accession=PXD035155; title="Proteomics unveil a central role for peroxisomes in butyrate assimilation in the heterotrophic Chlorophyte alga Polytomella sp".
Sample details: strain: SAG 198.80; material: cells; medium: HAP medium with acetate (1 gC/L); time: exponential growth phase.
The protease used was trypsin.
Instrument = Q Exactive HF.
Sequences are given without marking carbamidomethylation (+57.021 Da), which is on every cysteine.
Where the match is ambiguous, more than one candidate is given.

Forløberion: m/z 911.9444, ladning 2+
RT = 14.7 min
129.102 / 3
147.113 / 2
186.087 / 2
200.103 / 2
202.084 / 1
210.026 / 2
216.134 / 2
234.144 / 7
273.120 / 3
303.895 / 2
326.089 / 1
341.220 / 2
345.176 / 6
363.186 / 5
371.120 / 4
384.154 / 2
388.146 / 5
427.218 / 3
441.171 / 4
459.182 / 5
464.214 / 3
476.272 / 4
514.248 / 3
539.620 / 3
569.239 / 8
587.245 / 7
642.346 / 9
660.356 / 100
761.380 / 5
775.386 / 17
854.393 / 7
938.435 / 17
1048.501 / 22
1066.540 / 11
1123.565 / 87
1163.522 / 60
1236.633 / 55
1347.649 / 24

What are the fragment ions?
* 147.113 = y1 +K
* 234.144 = y2 +S
* 363.186 = y3 +E
* 476.272 = y4 +I
* 660.356 = y6 +PS
* 775.386 = y7 +D
* 1066.540 = y9 +KY
* 1123.565 = y10 +G
* 1236.633 = y11 +L
* 186.087 = b2 +AN
* 273.120 = b3 +S
* 388.146 = b4 +D
* 459.182 = b5 +A
* 587.245 = b6 +Q
* 1048.501 = b10
* 1163.522 = b11 +D
* 129.102 = y1-H2O
* 216.134 = y2-H2O
* 345.176 = y3-H2O
* 642.346 = y6-H2O
* 371.120 = b4-NH3
* 441.171 = b5-H2O
* 200.103 = AQ internal
* 202.084 = NS internal
* 427.218 = PSIE internal
* 464.214 = GKYD internal
* 514.248 = PSIES internal

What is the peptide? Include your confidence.
1. ANSDAQLGKYDPSIESK (prob. 99%)

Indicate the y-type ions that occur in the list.
y1, y2, y3, y4, y6, y7, y9, y10 and y11.

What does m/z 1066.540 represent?
The ion at m/z 1066.540 is y9, corresponding to the last 9 residues (KYDPSIESK), charge 1+.

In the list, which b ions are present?
b2, b3, b4, b5, b6, b10 and b11.